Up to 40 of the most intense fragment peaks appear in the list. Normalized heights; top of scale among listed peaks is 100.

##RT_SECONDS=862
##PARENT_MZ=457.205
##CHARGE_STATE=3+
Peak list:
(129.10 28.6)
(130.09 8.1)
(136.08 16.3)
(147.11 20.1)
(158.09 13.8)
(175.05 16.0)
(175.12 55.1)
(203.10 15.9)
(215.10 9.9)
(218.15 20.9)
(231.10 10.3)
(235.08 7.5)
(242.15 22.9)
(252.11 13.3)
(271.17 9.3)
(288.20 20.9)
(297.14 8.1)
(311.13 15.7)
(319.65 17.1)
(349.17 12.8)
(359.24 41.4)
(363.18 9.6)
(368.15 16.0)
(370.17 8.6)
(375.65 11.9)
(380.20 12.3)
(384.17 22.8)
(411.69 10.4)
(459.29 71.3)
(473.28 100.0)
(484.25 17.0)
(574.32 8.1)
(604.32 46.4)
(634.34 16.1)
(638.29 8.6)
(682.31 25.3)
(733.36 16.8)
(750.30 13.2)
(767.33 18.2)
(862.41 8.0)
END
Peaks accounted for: -
Matches: not identified
Precursor neutral mass: 1368.593 Da

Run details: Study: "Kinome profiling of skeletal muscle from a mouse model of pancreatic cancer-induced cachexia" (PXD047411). Biological source: Mus musculus. Recorded for this sample: strain: C57BL/6J; material: quadriceps muscle; extract: multiplexed kinase inhibitor bead enrichment. The proteins had been digested by trypsin. Precursors were fragmented using HCD; instrument: Q Exactive HF.